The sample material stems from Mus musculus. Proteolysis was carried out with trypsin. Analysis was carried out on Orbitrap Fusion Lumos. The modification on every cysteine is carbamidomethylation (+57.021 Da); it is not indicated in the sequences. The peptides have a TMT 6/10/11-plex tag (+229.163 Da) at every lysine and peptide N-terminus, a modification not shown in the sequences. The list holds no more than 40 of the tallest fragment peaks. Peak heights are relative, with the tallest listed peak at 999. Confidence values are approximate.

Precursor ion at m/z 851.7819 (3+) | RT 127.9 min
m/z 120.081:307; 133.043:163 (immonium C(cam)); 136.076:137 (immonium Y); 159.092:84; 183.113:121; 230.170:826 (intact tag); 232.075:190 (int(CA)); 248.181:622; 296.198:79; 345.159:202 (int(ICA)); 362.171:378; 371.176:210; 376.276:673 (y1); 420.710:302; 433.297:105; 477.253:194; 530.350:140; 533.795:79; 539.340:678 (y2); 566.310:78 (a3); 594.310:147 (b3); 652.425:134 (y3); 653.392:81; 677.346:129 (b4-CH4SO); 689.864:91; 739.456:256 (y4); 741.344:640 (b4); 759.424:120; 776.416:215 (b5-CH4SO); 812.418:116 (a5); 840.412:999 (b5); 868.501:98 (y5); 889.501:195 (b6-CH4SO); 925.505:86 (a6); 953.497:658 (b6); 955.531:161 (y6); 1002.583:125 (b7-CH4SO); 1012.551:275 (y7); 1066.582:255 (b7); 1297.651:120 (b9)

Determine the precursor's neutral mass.
2552.324 Da; that is (m/z − 1.00728) times 3.

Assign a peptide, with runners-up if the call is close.
1. YNSM[Oxidation]VLICALMGSESLYK: 99%

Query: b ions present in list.
b3, b4, b5, b6, b7 and b9.